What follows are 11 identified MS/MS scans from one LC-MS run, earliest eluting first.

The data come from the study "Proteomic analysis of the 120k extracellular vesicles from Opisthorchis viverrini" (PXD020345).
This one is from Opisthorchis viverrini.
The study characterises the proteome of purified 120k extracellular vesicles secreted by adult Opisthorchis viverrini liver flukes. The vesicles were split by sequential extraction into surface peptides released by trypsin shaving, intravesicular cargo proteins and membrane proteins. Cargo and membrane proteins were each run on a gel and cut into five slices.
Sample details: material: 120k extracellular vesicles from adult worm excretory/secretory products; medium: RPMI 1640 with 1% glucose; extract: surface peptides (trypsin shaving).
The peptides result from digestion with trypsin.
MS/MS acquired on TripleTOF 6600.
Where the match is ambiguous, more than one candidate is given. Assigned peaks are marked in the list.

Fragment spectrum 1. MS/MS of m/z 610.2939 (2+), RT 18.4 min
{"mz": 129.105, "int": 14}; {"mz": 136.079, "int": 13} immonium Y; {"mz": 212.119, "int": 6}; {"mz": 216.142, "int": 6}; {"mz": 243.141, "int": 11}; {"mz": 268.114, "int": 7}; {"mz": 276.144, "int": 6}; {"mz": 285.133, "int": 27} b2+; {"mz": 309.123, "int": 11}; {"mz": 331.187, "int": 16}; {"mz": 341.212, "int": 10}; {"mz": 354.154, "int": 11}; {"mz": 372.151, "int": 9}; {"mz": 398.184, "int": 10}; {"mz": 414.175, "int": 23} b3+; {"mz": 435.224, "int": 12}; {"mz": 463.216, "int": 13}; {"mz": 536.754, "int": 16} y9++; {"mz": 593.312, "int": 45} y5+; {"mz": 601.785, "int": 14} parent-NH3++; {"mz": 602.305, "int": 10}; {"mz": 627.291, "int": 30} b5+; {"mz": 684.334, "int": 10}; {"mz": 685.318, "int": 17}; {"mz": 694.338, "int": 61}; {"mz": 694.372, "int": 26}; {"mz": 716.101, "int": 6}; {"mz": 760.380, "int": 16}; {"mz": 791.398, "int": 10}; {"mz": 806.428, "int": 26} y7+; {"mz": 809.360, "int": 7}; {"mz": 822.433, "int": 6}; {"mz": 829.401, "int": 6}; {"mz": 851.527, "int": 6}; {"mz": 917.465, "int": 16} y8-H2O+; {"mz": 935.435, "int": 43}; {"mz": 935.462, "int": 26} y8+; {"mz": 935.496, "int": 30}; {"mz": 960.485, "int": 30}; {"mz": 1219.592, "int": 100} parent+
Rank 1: FHENVPYASR
Chance of being right: 90%
Other candidates: -
Modifications: none
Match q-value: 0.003

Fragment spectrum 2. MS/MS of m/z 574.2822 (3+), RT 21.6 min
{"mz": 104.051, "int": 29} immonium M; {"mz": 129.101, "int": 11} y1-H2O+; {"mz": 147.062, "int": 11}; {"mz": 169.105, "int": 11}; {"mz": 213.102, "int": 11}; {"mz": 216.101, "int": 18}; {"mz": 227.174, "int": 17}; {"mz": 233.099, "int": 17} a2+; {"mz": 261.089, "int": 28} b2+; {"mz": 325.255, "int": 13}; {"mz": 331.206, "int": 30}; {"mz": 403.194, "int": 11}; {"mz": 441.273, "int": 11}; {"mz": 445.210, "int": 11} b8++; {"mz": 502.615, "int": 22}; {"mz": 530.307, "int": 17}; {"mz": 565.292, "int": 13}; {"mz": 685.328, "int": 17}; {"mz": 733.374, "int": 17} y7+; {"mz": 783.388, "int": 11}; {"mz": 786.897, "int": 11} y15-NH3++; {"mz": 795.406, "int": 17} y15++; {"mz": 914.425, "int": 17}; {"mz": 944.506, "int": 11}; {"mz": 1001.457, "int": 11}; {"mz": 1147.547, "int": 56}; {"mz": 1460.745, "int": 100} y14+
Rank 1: MEGLTKDNVEASEGIK
Chance of being right: 90%
Other candidates: -
Modifications: none
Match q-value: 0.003
From protein: Globin (X801_09534, A0A1S8WJQ1)
Residues: 51-66
Taxon: Opisthorchis viverrini

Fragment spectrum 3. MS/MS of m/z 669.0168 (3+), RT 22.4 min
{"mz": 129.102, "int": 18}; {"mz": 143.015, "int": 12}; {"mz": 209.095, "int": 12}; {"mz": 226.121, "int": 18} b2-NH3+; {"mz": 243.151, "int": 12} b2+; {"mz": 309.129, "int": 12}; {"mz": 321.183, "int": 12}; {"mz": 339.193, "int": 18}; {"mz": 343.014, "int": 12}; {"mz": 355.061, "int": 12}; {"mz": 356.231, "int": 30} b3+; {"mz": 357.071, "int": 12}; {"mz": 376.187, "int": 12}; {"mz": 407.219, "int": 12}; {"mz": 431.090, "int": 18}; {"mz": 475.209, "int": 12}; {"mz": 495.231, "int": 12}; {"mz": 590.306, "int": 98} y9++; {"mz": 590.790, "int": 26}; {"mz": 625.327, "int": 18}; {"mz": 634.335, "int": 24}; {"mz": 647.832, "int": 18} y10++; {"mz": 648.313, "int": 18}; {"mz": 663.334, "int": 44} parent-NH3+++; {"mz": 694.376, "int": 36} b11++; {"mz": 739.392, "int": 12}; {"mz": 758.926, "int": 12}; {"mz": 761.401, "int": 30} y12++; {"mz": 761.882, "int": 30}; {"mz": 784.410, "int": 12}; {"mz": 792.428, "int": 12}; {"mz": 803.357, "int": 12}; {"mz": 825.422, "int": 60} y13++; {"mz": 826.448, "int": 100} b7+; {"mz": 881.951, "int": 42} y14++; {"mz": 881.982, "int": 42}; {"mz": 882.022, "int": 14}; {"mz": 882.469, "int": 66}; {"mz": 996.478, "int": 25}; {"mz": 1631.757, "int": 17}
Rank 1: NKLQQVDIRYEENISR
Chance of being right: 90%
Other candidates: -
Modifications: none
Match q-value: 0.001

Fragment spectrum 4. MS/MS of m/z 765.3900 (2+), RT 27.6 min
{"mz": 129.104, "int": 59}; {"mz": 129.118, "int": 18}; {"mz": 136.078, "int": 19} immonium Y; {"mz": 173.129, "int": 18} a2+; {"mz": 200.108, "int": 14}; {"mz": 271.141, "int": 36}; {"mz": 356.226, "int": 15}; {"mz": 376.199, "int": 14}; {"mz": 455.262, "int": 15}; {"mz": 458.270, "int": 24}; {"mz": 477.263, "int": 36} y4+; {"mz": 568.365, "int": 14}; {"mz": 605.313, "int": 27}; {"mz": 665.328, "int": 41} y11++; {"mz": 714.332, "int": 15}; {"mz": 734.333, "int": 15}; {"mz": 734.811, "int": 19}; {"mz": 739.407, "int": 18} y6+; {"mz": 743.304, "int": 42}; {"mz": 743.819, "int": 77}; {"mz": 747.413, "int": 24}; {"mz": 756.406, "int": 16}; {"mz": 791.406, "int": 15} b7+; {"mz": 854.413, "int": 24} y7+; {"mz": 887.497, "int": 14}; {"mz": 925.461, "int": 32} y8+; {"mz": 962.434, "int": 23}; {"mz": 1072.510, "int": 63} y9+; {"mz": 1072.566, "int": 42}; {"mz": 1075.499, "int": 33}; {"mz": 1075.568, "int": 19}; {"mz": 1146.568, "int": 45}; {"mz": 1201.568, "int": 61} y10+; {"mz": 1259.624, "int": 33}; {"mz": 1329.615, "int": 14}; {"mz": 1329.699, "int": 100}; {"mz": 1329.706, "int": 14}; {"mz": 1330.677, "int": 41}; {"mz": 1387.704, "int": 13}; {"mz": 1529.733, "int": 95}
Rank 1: SIKEFADYVTQTK
Chance of being right: 99%
Other candidates: -
Modifications: none
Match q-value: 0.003
From protein: Ferritin-like protein (X801_05009, A0A1S8WX80)
Residues: 141-153
Taxon: Opisthorchis viverrini

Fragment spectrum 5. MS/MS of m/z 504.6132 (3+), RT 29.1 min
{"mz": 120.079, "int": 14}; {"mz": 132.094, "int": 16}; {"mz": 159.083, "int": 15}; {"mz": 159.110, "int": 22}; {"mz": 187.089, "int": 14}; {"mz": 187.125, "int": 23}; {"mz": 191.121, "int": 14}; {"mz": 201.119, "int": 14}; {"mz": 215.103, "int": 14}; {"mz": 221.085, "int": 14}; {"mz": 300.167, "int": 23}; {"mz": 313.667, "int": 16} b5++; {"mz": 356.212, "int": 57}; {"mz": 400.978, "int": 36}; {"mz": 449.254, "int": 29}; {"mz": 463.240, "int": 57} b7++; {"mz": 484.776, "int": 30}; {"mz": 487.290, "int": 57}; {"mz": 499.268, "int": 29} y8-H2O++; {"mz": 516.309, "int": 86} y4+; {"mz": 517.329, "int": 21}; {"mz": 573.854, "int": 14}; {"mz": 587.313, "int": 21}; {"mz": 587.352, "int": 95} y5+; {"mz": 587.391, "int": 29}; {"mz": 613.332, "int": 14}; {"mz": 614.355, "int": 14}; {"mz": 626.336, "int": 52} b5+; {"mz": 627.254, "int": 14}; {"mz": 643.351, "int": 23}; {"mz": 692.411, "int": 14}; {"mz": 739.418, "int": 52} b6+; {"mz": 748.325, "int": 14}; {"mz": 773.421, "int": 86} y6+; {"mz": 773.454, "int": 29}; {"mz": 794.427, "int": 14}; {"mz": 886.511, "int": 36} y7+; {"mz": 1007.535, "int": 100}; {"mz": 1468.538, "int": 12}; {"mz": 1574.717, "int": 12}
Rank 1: RKDPELWAEVLR
Chance of being right: 90%
Other candidates: -
Modifications: none
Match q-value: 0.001

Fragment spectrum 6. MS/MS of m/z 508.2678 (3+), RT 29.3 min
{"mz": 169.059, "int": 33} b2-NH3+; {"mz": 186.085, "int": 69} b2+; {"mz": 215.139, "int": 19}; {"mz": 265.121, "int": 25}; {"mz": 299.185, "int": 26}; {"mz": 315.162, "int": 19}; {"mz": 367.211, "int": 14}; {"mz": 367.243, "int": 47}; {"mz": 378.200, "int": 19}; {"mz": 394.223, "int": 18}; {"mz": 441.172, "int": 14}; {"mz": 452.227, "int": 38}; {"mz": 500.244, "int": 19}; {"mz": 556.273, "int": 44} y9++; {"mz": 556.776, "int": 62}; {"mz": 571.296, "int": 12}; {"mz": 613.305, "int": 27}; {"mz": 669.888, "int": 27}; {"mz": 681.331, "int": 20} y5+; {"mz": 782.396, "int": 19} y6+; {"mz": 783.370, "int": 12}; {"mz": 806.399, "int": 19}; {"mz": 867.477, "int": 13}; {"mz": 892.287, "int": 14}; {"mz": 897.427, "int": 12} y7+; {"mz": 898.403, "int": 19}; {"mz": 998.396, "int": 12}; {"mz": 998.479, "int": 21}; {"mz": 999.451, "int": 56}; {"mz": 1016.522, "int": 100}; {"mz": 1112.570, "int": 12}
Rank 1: ANLILTDTSFYHK
Chance of being right: 90%
Other candidates: -
Modifications: none
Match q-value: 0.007

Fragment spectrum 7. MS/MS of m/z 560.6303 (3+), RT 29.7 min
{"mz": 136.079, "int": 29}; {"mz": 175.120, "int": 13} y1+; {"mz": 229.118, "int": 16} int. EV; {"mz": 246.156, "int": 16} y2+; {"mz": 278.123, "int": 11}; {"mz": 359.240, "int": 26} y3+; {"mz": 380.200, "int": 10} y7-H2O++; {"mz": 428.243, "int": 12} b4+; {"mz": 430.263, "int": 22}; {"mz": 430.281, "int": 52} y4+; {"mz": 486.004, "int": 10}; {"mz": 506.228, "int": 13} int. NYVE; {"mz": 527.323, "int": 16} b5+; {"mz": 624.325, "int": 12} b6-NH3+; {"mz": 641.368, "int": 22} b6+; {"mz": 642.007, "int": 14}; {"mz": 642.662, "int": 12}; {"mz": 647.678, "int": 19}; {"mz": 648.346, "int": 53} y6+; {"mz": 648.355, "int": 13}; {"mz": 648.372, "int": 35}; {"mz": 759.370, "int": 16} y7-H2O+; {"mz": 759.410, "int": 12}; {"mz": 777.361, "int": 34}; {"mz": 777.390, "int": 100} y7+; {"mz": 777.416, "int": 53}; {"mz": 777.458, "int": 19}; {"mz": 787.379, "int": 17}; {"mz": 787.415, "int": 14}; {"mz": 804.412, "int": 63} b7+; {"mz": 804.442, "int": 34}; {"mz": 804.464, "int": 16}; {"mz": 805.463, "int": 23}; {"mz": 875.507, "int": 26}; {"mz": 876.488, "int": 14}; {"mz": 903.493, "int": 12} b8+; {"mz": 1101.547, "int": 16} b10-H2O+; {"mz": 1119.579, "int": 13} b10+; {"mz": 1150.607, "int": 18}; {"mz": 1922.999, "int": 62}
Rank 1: AKEVVNYVESMAIAR
Chance of being right: 99%
Other candidates: -
Modifications: none
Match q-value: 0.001

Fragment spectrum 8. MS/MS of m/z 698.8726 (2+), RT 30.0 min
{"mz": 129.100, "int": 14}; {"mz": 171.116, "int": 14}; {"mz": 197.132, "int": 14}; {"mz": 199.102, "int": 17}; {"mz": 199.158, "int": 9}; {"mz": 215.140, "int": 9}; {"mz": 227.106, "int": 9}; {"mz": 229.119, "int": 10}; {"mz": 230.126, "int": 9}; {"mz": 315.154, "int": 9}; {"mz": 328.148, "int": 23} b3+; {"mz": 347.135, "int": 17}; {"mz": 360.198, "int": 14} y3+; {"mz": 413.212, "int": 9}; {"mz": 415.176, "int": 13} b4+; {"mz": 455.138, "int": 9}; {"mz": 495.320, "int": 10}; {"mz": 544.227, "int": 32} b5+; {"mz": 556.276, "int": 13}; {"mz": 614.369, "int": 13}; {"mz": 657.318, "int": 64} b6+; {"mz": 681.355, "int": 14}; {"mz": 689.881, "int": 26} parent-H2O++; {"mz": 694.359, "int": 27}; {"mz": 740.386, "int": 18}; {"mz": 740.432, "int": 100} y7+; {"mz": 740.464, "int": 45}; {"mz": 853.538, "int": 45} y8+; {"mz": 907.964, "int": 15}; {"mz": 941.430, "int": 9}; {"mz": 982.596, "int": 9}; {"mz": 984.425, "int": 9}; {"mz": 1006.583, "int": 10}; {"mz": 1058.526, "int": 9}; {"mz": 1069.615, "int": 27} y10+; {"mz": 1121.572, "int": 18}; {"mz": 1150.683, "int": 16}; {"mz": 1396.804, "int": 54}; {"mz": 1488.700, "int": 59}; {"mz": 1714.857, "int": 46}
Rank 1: TPESELPGILNAR
Chance of being right: 90%
Other candidates: -
Modifications: none
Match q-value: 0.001

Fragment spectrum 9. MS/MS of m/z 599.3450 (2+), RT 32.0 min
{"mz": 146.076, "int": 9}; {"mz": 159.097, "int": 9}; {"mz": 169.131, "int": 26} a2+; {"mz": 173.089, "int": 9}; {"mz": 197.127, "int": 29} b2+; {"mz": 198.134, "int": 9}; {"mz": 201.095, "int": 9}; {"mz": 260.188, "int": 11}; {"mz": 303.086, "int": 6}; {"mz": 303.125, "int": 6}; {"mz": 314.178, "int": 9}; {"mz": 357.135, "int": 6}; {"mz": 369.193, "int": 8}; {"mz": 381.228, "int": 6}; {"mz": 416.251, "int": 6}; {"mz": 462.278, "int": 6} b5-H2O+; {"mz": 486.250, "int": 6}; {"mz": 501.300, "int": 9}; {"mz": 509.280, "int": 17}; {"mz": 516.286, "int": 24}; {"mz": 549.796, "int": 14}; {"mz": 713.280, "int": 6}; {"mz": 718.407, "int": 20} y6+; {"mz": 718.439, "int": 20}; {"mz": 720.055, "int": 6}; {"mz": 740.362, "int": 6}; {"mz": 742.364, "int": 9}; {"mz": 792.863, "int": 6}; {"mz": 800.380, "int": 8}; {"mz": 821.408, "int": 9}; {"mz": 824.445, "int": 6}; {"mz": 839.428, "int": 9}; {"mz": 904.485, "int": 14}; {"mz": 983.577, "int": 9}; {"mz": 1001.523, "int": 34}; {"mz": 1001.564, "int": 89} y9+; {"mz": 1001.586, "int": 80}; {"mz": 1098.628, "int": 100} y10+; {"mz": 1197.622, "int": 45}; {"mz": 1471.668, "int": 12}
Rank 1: VPPSVPVFDLK
Chance of being right: 85%
Other candidates: -
Modifications: none
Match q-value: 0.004

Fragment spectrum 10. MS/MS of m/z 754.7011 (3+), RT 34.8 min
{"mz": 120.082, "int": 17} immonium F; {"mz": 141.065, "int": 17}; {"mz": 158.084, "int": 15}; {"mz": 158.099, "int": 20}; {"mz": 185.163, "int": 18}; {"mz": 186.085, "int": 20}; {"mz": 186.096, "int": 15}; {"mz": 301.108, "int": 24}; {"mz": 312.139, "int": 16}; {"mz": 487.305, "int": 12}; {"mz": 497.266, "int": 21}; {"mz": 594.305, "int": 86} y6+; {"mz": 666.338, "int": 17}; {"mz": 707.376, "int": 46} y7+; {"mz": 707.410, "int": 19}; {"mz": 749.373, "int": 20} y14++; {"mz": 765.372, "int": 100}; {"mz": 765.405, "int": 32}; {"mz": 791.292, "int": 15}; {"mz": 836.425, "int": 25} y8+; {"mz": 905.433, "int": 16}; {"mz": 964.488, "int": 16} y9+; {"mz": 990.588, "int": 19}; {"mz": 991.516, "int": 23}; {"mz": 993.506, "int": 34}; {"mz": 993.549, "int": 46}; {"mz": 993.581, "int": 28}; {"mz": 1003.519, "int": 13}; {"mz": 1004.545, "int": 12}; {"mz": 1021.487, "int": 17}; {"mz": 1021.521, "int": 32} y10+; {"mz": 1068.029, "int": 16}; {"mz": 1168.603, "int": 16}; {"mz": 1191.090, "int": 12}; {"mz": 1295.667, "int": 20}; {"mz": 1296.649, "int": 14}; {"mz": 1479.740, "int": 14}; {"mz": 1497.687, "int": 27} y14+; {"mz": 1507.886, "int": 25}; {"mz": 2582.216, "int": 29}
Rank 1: THLQDAVPMTFGQELGSFGAR
Chance of being right: 90%
Other candidates: -
Modifications: none
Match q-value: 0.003
From protein: fumarate hydratase (T265_06847, A0A075ACZ8)
Residues: 194-214
Taxon: Opisthorchis viverrini

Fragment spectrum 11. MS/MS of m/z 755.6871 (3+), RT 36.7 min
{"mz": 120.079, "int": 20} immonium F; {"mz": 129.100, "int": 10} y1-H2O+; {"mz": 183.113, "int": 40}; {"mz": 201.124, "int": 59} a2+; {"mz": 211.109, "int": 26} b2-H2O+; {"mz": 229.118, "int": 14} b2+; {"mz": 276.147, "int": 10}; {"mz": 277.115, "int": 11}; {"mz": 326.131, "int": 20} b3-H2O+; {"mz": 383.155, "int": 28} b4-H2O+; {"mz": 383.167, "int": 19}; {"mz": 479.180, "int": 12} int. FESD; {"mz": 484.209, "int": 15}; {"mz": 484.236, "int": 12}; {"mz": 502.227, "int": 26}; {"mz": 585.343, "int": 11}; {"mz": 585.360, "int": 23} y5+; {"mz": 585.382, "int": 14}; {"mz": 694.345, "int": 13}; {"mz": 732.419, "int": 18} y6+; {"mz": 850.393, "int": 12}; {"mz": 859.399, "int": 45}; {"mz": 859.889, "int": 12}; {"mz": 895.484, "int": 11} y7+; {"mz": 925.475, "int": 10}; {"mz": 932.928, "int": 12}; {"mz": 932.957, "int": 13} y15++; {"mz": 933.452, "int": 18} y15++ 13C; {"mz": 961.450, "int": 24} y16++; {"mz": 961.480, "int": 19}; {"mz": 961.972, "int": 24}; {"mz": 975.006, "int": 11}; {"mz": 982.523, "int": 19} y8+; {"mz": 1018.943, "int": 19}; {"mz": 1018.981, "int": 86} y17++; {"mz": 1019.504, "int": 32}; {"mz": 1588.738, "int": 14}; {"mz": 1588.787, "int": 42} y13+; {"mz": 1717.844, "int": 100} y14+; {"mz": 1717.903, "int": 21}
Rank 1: EVDGFESDEFKSYFPVLEK
Chance of being right: 99%
Other candidates: -
Modifications: none
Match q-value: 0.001